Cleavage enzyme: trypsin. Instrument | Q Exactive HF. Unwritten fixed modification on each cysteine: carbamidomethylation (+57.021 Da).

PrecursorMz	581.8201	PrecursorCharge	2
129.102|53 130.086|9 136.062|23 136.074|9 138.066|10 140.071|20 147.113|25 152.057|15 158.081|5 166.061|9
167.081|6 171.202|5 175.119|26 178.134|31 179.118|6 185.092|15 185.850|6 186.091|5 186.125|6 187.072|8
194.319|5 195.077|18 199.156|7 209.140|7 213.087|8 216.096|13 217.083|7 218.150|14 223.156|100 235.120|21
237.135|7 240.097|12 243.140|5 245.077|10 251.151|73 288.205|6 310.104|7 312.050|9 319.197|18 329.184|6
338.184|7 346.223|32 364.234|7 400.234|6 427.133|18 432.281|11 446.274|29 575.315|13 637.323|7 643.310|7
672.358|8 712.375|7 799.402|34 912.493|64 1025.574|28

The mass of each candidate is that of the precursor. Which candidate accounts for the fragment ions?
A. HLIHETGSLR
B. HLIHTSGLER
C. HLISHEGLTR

Option C, HLISHEGLTR. The b and y ions that match come to 7 for A, 6 for B and 9 for C.

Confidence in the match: 99%
Fragment assignments: y1+ = 175.119, y4+ = 446.274, y5+ = 575.315, y6+ = 712.375, y7+ = 799.402, y8+ = 912.493, y9+ = 1025.574, b2+ = 251.151, b3+ = 364.234, b3-H2O+ = 346.223, a2+ = 223.156, EG internal = 187.072, ISH internal = 338.184